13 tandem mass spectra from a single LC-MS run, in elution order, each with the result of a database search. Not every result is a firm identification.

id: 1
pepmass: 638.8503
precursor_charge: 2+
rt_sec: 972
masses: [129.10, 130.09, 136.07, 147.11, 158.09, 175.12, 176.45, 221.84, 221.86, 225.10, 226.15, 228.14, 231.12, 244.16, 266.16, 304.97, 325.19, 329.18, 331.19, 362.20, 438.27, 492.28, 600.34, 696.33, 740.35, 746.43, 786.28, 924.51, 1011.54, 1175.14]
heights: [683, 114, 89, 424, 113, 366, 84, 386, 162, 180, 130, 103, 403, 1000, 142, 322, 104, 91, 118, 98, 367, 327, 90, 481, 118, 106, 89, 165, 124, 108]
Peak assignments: y1-H2O 129.10 | y1 147.11 | y9 924.51 | b2 266.16 | y10 1011.54 | y1-NH3 130.09 | y6 600.34
Best match: KHSPQVGPGLEK - very likely
Chemical formula: C56H93N17O17 | Measured neutral mass: 1275.686 Da

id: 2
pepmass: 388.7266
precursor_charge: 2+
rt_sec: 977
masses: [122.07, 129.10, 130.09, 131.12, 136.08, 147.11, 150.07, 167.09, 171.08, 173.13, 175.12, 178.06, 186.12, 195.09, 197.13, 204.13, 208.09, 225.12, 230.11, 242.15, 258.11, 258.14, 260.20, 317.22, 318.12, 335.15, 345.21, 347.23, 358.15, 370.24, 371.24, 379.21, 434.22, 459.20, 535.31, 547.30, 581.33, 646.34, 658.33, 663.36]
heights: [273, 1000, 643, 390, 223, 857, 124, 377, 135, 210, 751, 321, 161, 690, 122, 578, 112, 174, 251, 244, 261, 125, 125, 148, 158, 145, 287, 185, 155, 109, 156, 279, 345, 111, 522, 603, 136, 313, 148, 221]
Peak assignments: y1-H2O 129.10 | y1 147.11 | y1-NH3 130.09 | y5 535.31 | y6-NH3 646.34 | b2 242.15 | y6 663.36 | y3 347.23 | b2-NH3 225.12 | y2 260.20
Best match: LQSTSIK - likely; alternatively LQSTSLK - long shot
Measured neutral mass: 775.439 Da

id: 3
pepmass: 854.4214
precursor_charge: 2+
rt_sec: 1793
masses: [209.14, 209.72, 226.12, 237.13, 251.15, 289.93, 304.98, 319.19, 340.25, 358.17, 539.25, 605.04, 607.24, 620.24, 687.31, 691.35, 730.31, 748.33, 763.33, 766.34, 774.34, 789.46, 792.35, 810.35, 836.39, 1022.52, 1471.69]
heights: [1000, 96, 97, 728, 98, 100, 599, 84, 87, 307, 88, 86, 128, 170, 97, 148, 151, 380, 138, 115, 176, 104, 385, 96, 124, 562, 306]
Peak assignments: a2 209.14 | b2 237.13 | y9 1022.52 | y14 1471.69 | int. HL 251.15 | b6 539.25
Best match: HVSSGAFPPSTNEHLK - toss-up
Measured neutral mass: 1706.828 Da

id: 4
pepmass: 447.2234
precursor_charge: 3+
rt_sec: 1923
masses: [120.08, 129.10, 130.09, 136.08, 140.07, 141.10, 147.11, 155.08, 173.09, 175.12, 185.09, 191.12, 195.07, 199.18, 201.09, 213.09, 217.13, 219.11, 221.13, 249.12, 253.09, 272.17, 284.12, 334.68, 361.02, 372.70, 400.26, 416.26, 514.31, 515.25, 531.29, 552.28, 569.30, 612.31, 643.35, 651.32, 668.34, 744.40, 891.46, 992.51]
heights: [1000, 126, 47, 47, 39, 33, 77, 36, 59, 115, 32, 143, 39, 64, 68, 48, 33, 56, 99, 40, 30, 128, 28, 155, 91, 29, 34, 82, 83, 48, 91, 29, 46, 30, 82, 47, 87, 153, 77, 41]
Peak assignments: imm F 120.08 | y6 744.40 | a2 191.12 | y2 272.17 | y1 175.12 | int. TF-CO 221.13 | y4 514.31 | y5 643.35 | y7 891.46 | int. AE 201.09 | int. AE-CO 173.09 | b2 219.11 | y8 992.51 | int. TF 249.12 | y3 400.26 | y9-H2O++ 552.28 | y6++ 372.70
Best match: FAETFTENKPR - near certain
Chemical formula: C60H90N16O19 | Measured neutral mass: 1338.648 Da

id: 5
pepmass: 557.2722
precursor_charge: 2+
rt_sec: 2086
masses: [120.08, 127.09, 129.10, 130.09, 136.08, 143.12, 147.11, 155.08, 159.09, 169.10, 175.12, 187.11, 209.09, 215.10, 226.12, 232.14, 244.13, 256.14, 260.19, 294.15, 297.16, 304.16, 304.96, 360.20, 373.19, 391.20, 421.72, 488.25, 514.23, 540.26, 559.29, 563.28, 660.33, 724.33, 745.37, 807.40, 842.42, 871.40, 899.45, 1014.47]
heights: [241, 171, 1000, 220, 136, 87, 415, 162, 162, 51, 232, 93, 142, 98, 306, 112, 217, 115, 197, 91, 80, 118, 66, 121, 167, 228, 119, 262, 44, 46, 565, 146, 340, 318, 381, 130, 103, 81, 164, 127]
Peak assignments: y5 559.29 | y6 745.37 | y4 488.25 | y1 175.12 | a3 244.13 | y6++ 373.19 | y8 899.45 | imm W 159.09 | y9 1014.47 | y3 360.20 | y7++ 421.72 | y2 232.14 | y7 842.42 | b2 215.10 | a2 187.11
Best match: VDGPWAQQGR - near certain
Chemical formula: C48H72N16O15 | Measured neutral mass: 1112.530 Da

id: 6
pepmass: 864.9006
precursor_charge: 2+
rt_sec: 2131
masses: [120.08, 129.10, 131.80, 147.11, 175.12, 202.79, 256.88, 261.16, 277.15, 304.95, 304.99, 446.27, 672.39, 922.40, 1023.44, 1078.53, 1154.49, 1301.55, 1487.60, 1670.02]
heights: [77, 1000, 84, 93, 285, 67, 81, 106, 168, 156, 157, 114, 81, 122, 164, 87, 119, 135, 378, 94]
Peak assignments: y13 1487.60 | y1 175.12 | y9 1023.44 | y11 1301.55 | y8 922.40 | y10 1154.49 | y4 446.27 | imm F 120.08
Best match: IKGEFMTC(cam)SNDATVR - near certain
Chemical formula: C71H117N21O25S2 | Measured neutral mass: 1727.787 Da

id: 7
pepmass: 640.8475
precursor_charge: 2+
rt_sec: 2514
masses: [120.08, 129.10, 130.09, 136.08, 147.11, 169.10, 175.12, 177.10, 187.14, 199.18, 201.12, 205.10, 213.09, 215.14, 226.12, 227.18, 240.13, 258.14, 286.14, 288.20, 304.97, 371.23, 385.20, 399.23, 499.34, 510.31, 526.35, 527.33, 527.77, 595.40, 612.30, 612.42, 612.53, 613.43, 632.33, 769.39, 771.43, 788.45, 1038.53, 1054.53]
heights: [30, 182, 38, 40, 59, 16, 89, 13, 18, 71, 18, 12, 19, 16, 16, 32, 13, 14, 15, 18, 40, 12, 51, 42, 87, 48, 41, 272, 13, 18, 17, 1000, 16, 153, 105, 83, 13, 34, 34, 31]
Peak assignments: y6 632.33 | y1 175.12 | y7 769.39 | a2 199.18 | y7++ 385.20 | b4 399.23 | b2 227.18 | y10 1054.53 | y10++ 527.77
Best match: LLDGIHGVTAER - very likely
Chemical formula: C55H93N17O18 | Measured neutral mass: 1279.680 Da

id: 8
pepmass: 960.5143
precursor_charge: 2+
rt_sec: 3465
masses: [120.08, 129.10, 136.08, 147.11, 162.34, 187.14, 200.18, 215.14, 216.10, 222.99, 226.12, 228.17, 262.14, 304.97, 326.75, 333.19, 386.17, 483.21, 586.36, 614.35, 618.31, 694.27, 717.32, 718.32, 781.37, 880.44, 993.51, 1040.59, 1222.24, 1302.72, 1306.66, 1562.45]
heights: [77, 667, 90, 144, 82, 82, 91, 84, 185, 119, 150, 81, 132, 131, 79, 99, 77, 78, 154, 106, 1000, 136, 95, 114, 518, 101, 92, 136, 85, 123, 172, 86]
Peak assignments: y6 618.31 | y1-H2O 129.10 | y7 781.37 | y12 1306.66 | a6 586.36 | y1 147.11 | b10 1040.59 | y2 262.14 | b12 1302.72 | b6 614.35 | y8 880.44 | y9 993.51 | a2 200.18 | imm Y 136.08 | b2 228.17
Best match: KVTEGVVDVIVYPSATDK - very likely
Chemical formula: C86H142N20O29 | Measured neutral mass: 1919.014 Da

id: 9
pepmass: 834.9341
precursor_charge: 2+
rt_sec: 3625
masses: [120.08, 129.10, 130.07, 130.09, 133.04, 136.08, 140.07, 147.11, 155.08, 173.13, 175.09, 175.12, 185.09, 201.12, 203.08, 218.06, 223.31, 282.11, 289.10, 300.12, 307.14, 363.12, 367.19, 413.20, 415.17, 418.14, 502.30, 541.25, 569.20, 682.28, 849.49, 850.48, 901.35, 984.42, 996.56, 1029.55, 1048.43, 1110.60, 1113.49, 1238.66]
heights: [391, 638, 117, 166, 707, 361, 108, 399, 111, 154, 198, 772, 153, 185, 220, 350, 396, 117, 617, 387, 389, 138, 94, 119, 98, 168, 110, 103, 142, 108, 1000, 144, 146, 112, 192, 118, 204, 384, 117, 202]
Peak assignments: y7 849.49 | y1 175.12 | imm F 120.08 | b3-H2O 300.12 | y9 1110.60 | y10 1238.66 | y8 996.56 | b4-H2O 413.20 | y4 502.30 | b5-H2O 541.25
Best match: ETSIQNFPHIEVVR - very likely
Chemical formula: C74H117N21O23 | Measured neutral mass: 1667.854 Da

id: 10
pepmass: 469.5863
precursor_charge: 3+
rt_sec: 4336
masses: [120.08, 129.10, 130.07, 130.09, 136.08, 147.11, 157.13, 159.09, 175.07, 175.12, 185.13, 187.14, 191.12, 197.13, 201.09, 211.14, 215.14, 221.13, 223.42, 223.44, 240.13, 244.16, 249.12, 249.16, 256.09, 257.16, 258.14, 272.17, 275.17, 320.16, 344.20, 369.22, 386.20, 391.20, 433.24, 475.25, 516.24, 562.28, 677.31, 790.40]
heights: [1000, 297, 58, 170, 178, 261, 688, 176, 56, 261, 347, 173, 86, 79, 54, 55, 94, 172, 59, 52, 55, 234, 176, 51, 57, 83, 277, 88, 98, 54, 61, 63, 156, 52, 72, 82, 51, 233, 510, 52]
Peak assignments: imm F 120.08 | a2 157.13 | y6 677.31 | b2 185.13 | y1-H2O 129.10 | y2-NH3 258.14 | y1 147.11 | y5 562.28 | int. TF 249.12 | int. LT-CO 187.14 | int. TF-CO 221.13 | y1-NH3 130.09 | y3-H2O 386.20 | y2 275.17 | int. LT 215.14 | y2-H2O 257.16 | y4 475.25 | int. LT-H2O 197.13 | int. LTFA 433.24 | int. AE 201.09 | int. TFA 320.16 | y7 790.40
Best match: AILTFALDSAEQK - near certain
Chemical formula: C63H103N15O21 | Measured neutral mass: 1405.737 Da

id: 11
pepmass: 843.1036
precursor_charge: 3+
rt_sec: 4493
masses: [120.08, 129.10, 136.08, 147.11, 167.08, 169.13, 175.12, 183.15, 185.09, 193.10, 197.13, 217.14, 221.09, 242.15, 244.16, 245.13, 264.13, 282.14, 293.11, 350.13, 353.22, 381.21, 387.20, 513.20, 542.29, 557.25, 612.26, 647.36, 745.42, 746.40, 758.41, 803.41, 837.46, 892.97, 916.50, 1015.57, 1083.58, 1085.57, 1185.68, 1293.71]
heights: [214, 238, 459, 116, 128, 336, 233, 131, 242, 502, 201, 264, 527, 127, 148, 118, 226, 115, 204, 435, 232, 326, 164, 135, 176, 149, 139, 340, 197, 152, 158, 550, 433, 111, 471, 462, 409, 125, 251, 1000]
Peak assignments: y11 1293.71 | b2 221.09 | a2 193.10 | imm Y 136.08 | b3 350.13 | y15++ 837.46 | y9 1083.58 | y11++ 647.36 | int. PV-CO 169.13 | int. PSPV 381.21 | int. PS 185.09 | y1-H2O 129.10 | int. PSP-H2O 264.13 | int. YE 293.11 | int. PV 197.13 | y13++ 745.42 | y9++ 542.29 | y6 758.41 | b5 612.26 | b4 513.20 | int. PS-H2O 167.08 | y1 147.11 | int. PSP 282.14 | y16-H2O++ 892.97
Best match: GYEYVLEPSPVPLPLDRPQETK - very likely
Chemical formula: C116H179N27O36 | Measured neutral mass: 2526.289 Da

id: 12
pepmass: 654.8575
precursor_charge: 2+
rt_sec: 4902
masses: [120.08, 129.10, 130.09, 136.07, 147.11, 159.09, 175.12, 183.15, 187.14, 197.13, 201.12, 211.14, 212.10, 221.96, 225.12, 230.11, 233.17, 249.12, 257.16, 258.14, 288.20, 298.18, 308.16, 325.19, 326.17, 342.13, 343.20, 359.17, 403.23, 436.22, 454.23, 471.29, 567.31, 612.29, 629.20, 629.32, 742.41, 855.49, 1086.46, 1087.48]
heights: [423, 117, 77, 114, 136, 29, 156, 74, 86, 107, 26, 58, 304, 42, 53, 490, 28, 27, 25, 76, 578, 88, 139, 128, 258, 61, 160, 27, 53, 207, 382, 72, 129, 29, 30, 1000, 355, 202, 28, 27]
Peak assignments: y5 629.32 | y2 288.20 | int. TQ 230.11 | b4 454.23 | y6 742.41 | int. TQ-H2O 212.10 | b3 326.17 | b4-H2O 436.22 | y7 855.49 | int. ITQ 343.20 | y1 175.12 | b3-H2O 308.16 | b5 567.31 | int. ITQ-H2O 325.19 | a2 197.13 | a3 298.18 | int. LP-CO 183.15 | int. PED 342.13 | int. LP 211.14 | b2 225.12 | y3 403.23 | y5-NH3 612.29
Best match: (pyro)-QITQLLPEDLR - near certain
Chemical formula: C58H97N15O19 | Measured neutral mass: 1307.700 Da

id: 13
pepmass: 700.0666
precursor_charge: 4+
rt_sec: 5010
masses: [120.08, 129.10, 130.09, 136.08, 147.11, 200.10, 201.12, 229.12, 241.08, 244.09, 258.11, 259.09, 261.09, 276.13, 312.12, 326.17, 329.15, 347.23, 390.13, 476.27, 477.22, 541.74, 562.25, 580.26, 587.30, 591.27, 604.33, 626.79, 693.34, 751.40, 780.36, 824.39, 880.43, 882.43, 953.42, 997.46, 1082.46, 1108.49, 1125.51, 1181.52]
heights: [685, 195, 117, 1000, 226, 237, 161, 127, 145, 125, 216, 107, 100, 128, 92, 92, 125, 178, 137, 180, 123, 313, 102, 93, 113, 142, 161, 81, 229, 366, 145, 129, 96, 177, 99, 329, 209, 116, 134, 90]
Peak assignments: imm Y 136.08 | imm F 120.08 | y6 751.40 | y8 997.46 | b9++ 541.74 | int. AQ 200.10 | b6 693.34 | y1 147.11 | int. QE 258.11 | b9 1082.46 | y1-H2O 129.10 | y4 476.27 | y3 347.23 | y7 882.43 | int. SL 201.12 | y5 604.33 | int. EE-H2O 241.08 | b10++ 591.27 | int. MEE 390.13 | y9 1125.51 | b7 824.39 | int. FQ 276.13 | int. EV 229.12 | int. QD 244.09 | int. AQE 329.15 | b8++ 477.22 | y1-NH3 130.09 | y9-NH3 1108.49 | y5-NH3 587.30 | int. EE 259.09 | b5-H2O 562.25 | int. ME 261.09 | b8 953.42 | b5 580.26 | b10 1181.52 | b11++ 626.79
Best match: GHHTFLMEEVAQEYQDMFQESLK - near certain
Chemical formula: C123H181N31O40S2 | Measured neutral mass: 2796.237 Da

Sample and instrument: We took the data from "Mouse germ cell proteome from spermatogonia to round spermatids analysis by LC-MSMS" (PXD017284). Sample source (organism): Mus musculus. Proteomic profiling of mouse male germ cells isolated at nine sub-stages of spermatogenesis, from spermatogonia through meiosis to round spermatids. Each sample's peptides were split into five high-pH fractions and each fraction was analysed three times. The sample: material: male germ cells; fraction: fraction 2. Protease for the digest: trypsin. Peptides were fragmented with HCD and the spectra were recorded on Q Exactive HF.